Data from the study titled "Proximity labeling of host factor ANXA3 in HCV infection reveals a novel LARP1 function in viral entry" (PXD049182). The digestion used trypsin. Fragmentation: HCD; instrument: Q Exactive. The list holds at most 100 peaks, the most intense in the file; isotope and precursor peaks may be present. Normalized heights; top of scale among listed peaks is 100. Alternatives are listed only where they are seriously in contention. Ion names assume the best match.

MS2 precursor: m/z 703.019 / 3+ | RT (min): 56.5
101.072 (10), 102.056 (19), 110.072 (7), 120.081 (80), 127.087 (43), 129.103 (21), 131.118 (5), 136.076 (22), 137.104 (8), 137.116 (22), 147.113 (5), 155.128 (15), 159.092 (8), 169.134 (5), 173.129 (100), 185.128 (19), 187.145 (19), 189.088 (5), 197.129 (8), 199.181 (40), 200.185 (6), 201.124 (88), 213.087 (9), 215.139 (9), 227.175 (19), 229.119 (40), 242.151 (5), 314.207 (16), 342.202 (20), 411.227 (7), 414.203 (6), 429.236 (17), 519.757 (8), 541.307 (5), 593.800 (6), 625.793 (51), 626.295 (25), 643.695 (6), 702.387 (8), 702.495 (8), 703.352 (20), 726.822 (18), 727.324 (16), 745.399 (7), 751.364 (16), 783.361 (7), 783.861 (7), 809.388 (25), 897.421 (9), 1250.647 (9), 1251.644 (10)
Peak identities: y1 +R[Label:13C(6)15N(4)] (185.128), y6 (809.388), y9 2+ +AGT (519.757), y11 2+ +PD (625.793), y13 2+ +SD (726.822), y14 2+ +I (783.361), y16 2+ +DI (897.421), b2 +SL (201.124), b3 +L (314.207), b4 +D (429.236), y6-CH4SO (745.399), y14-CH4SO 2+ (751.364), b4-H2O (411.227), a2 (173.129), int LL-CO (199.181), int DP (213.087), int LL (227.175), int LD (229.119), int LLD (342.202), immonium E (102.056), int LL-CO iso1 (200.185), y11 2+ iso1 (626.295), y13 2+ iso1 (727.324), y14 2+ iso1 (783.861)
Interpretation: SLLDIISDPDAGTPEDK[Label:13C(6)15N(2)]M[Oxidation]R[Label:13C(6)15N(4)] [98%]
Modified residues: a heavy SILAC label on K17, oxidation on M18 and a heavy SILAC label on R19 | Theoretical neutral mass: 2106.0270 Da | From protein: Sec1 family domain-containing protein 1 (SCFD1, Q8WVM8) | Order not shown by the fragments: S1-L2, S7-D8, P9-D10, A11-T13, P14-M18